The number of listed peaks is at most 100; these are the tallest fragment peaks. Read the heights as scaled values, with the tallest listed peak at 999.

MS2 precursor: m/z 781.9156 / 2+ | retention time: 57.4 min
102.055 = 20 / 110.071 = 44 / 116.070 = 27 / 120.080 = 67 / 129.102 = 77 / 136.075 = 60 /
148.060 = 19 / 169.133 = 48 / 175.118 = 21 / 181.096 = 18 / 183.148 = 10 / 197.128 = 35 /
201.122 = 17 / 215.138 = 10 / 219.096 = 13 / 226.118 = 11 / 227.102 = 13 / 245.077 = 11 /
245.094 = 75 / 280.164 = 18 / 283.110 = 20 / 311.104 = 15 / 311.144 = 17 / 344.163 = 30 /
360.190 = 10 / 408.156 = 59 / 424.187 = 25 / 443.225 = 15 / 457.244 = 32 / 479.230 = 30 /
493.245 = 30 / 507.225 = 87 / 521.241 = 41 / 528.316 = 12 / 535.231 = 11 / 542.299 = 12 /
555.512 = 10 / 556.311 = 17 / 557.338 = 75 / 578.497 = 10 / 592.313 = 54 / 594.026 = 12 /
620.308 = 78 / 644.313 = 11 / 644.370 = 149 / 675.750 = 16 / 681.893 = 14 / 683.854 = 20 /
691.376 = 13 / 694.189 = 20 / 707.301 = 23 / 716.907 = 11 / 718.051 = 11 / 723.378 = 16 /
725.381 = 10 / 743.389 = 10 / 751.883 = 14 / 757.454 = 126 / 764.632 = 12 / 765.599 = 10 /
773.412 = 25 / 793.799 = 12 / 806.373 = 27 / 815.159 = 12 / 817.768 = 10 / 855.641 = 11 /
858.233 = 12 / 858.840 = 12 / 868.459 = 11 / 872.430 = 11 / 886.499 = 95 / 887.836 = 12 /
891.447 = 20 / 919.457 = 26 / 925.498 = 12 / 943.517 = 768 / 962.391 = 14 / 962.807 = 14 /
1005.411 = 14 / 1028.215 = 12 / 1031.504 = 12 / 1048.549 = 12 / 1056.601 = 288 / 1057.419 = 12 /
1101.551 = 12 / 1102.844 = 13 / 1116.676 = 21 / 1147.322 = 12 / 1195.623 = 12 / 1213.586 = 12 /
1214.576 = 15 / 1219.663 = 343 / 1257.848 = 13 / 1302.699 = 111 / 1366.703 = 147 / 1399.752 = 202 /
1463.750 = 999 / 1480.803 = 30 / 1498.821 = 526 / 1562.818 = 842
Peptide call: VPM[Oxidation]YIGEISPTALR [0.99]
Modified residues: oxidation on M3 | Monoisotopic mass: 1561.8174 Da | Precursor error: -0.5 ppm | Intensity explained: 77% | Bonds covered: 10 of 13 | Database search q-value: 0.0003 | Taxon: Bos taurus | Order not shown by the fragments: P10-L13
What each peak is:
- y_1, 175.12
- y_5, 557.34
- y_6, 644.37
- y_7, 757.45
- y_8, 886.50
- y_9, 943.52
- y_10, 1056.60
- y_11, 1219.66
- y_12, 1366.70
- y_12++, 683.85
- y_13, 1463.75
- b_2, 197.13
- b_3, 344.16
- b_4, 507.23
- b_5, 620.31
- b_7, 806.37
- b_8, 919.46
- y_9-H2O, 925.50
- y_12-CH4SO, 1302.70
- y_13-CH4SO, 1399.75
- y_13-H2O++, 723.38
- b_3-CH4SO, 280.16
- b_4-CH4SO, 443.23
- b_5-CH4SO, 556.31
- a_2, 169.13
- a_4, 479.23
- a_5, 592.31
- precursor, 1562.82
- IS internal, 201.12
- PM[Oxidation] internal, 245.09
- M[Oxidation]Y-CO internal, 283.11
- M[Oxidation]Y internal, 311.10
- PM[Oxidation]Y internal, 408.16
- M[Oxidation]YI internal, 424.19
- PM[Oxidation]YI internal, 521.24
- PM[Oxidation]YIGE internal, 707.30
- Imm-E, 102.06
- Imm-Y, 136.08

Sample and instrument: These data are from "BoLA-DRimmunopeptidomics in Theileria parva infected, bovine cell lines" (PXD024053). Biological source: Bos taurus. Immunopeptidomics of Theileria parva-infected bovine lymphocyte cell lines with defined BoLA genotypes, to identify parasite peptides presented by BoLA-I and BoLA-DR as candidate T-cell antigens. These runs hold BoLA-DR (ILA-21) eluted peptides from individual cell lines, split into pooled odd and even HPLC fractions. Undigested sample; no protease applied.